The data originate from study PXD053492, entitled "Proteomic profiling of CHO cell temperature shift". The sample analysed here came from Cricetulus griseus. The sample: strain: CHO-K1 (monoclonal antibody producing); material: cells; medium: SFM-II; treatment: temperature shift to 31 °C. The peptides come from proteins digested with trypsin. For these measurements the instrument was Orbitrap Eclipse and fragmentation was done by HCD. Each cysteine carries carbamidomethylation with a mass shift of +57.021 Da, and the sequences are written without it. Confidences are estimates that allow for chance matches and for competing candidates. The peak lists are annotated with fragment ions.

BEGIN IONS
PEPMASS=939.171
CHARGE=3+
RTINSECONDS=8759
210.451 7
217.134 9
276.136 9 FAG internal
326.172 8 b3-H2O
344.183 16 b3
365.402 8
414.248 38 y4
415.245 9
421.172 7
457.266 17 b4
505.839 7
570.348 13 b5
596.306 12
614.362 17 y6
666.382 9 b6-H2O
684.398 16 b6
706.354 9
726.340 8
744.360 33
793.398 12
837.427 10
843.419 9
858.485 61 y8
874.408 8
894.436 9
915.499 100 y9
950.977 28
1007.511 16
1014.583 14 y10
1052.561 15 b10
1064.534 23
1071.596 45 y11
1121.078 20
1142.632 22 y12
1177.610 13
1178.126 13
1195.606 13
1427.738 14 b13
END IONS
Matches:
1. ITELLNPGDVLFDVFAGVGPFSIPAAR (confidence 99%)
Mods: none
Calculated monoisotopic mass: 2814.4956 Da
Source protein: tRNA (guanine(37)-N1)-methyltransferase (Trmt5, A0A8C2QKM2)
Protein positions: 290-316
Organism: Cricetulus griseus